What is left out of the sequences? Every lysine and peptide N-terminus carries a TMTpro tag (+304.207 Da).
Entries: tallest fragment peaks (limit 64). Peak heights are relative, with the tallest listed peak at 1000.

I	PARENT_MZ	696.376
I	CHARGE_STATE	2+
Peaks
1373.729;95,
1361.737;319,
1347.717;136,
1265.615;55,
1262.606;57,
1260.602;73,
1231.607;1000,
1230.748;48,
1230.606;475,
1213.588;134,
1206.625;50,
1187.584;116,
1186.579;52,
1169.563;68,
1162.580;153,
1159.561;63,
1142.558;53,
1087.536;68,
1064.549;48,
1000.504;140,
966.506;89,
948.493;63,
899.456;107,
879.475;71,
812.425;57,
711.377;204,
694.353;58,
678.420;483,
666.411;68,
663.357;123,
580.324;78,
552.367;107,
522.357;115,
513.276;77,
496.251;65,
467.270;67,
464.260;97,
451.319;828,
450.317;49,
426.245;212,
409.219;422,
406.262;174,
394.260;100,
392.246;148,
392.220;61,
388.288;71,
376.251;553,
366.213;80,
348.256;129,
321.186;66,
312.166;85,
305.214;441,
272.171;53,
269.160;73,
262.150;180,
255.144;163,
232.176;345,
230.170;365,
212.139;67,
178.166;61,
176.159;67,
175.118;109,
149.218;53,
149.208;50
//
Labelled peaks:
cleaved tag	305.21
y4-NH3	409.22
y4	426.25
y7	711.38
y2-NH3	255.14
b1	392.25
y10	1000.50
b4-H2O	663.36
y1	175.12
y9	899.46
b7	966.51
y3-NH3	312.17
b3	580.32
y5	513.28
b6	879.48
y5-NH3	496.25
b7-H2O	948.49
y7-NH3	694.35
y8	812.43
y2	272.17
Plausible peptides:
- STSTPTSPGPR 99%
Modified residues: only the fixed ones | Calculated mass: 1390.7377 Da | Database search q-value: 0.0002 | From protein: Ataxin-2-like protein (Atxn2l, Q7TQH0) | Position in protein: 681-691 | Order taken from the database: P5-T6, P8-G9

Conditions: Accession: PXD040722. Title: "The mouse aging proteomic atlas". Species sampled: Mus musculus. Experimental condition: strain: C57BL/6J; genotype: wild type; mixed in run: ages 6, 15, 24 and 30 months. Peptides were produced with trypsin as the protease. These spectra were measured on Orbitrap Fusion Lumos.